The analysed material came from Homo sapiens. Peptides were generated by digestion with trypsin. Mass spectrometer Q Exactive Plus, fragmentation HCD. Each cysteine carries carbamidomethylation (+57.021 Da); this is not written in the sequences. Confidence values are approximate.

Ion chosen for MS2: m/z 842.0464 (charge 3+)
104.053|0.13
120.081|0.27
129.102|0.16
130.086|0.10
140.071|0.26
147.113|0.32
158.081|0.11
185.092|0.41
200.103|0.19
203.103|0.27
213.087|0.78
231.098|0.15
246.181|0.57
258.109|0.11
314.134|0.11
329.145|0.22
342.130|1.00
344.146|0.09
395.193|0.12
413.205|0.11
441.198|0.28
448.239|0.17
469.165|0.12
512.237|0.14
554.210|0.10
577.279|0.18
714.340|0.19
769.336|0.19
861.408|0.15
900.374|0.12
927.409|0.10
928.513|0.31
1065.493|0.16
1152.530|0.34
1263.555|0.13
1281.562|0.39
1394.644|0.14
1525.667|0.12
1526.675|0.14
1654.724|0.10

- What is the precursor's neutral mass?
  2523.117 Da, from (m/z − 1.00728) × 3.

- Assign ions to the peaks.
  imm(M) = 104.05 | imm(F) = 120.08 | y1-H2O+ = 129.10 | y1-NH3+ = 130.09 | y1+ = 147.11 | AQ internal = 200.10 | a2+ = 203.10 | b2-H2O+ = 213.09 | b2+ = 231.10 | y2+ = 246.18 | QE internal = 258.11 | TPD internal = 314.13 | AQE internal = 329.15 | PDE internal = 342.13 | DEV internal = 344.15 | PDEV internal = 441.20 | y4+ = 448.24 | HESD internal = 469.17 | PDEVA internal = 512.24 | b5-H2O+ = 554.21 | y5+ = 577.28 | y6+ = 714.34 | y7+ = 861.41 | y16++ = 927.41 | y9+ = 1065.49 | y10+ = 1152.53 | y11-H2O+ = 1263.56 | y11+ = 1281.56 | y12+ = 1394.64 | y14+ = 1654.72

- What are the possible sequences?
  1. ETPDEVAQEMIESGFFHESDVK (confident, 99%)

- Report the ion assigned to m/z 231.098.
  That peak, m/z 231.098, is b2+: the first 2 residues (ET), charge 1+.

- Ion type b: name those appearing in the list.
  b2.

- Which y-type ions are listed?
  y1, y2, y4, y5, y6, y7, y9, y10, y11, y12, y14 and y16.

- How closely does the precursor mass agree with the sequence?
  The m/z calculates to 842.0443, so the error is +2.5 ppm.